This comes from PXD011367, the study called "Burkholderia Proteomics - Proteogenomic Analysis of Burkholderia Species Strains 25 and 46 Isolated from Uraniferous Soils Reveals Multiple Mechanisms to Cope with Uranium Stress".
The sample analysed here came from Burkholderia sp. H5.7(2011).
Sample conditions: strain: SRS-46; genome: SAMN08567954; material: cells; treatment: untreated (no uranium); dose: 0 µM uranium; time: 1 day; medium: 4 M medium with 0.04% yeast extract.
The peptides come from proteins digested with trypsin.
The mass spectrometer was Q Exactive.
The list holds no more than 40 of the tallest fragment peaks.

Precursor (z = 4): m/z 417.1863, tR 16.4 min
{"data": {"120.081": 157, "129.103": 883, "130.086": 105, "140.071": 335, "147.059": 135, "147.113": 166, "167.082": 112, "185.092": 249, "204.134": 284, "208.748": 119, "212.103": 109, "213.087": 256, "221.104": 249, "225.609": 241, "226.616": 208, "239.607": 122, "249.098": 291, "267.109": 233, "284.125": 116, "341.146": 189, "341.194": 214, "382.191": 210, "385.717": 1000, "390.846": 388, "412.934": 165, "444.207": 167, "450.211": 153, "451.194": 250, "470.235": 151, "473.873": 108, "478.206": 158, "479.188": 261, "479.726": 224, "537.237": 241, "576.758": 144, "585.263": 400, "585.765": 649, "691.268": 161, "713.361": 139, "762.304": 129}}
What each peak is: 129.103 (y1-H2O) | 130.086 (y1-NH3) | 147.113 (y1) | 204.134 (y2) | 212.103 (b2-H2O) | 213.087 (b2-NH3) | 226.616 (y4-H2O^2+) | 239.607 (b4-H2O^2+) | 249.098 (int. EH-H2O) | 267.109 (int. EH) | 284.125 (int. PDA) | 341.146 (b3-H2O) | 341.194 (y3) | 390.846 (y10^3+) | 412.934 (parent-NH3^4+) | 444.207 (y7^2+) | 470.235 (y4) | 478.206 (b4-H2O) | 479.188 (b4-NH3) | 479.726 (y8^2+) | 537.237 (y9^2+) | 576.758 (y10-H2O^2+) | 585.263 (y5) | 585.765 (y10^2+) | 691.268 (b6-NH3) | 713.361 (y6) | 762.304 (b7-NH3)
Putative peptide: QTEHPDAC[Propionamide]KDEHGK
How sure: strong, 90%
Modifications: propionamide on C8; Elemental formula: C67H104N22O26S; Mass error: -3.1 ppm; Matched intensity: 66%; Cleavages seen: 10 of 13; Stretches of unproven order: Q1-H4